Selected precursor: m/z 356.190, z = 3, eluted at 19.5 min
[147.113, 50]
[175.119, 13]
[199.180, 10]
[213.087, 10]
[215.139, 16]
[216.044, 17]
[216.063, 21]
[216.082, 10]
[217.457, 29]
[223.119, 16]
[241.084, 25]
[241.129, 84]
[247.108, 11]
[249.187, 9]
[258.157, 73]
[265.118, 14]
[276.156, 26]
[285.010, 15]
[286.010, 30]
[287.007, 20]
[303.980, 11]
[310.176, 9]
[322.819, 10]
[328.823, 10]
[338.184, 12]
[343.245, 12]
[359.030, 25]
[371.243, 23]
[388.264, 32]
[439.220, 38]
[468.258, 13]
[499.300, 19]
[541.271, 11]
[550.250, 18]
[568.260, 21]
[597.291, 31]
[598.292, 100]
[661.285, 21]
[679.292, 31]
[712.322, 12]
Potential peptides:
* TRIQEYEK (confident)
Mods: none | Chemical formula: C46H75N13O16 | Intensity explained: 41% | Taxon: Bos taurus | Observed mass: 1065.548 Da
Explained peaks:
mz,ion
147.113,y1
241.129,b2-NH3
258.157,b2
276.156,y2
343.245,a3
371.243,b3
439.220,y3
499.300,b4
550.250,y4-H2O
568.260,y4
679.292,y5-NH3

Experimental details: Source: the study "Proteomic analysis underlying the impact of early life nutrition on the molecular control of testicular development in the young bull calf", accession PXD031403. The sample analysed here came from Bos taurus. Conditions of this sample: material: testes parenchyma. Digest: trypsin. The instrument in this experiment was Q Exactive; ions were fragmented by HCD.